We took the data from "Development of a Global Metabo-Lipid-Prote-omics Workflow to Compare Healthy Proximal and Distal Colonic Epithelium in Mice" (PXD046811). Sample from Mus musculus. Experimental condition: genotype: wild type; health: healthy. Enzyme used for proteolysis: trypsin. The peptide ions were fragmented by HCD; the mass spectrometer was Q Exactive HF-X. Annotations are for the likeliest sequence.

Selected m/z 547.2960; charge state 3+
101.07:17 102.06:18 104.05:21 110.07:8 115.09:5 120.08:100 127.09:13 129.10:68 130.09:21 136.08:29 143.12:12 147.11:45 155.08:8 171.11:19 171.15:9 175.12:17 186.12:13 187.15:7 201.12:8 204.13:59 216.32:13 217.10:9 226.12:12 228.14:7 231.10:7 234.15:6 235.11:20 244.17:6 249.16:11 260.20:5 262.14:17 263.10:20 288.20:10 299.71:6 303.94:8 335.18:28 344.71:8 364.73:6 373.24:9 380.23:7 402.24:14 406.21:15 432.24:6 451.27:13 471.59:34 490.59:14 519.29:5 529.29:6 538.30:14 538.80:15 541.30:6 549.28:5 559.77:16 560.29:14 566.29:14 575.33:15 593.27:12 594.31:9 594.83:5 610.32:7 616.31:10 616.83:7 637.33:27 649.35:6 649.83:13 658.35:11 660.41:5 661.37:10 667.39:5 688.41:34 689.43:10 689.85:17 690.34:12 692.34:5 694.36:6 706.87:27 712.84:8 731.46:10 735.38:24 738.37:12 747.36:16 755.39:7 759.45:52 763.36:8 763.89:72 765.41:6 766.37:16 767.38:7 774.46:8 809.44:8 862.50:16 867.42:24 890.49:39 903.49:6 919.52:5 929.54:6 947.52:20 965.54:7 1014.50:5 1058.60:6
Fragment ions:
147.11: y(1)
262.14: y(2)
929.54: y(8)
1058.60: y(9)
658.35: y(11)++
706.87: y(12)++
471.59: y(12)+++
735.38: y(13)++
490.59: y(13)+++
763.89: y(14)++
171.11: b(2)
228.14: b(3)
129.10: y(1)-H2O
130.09: y(1)-NH3
649.35: y(11)-H2O++
649.83: y(11)-NH3++
755.39: y(14)-NH3++
738.37: b(14)-H2O++
143.12: a(2)
541.30: p-H2O+++
101.07: imm. Q
102.06: imm. E
Possible sequences:
1. LGGPQEEQIKNAIDK - very high, 99%
PTMs: none | Molecular formula: C70H118N20O25 | Monoisotopic mass: 1638.8577 Da | Error: +5.2 ppm | Share of listed intensity explained: 30% | Cleavages seen: 8 of 14 | Source protein: Transaldolase (Taldo1, Q93092)
Probably mixed in: RATVFLAMGK (2+), giving y(2) 204.13, y(3) 335.18, y(4) 406.21, b(5) 575.33, b(6) 688.41, b(7) 759.45, b(8) 890.49, b(9) 947.52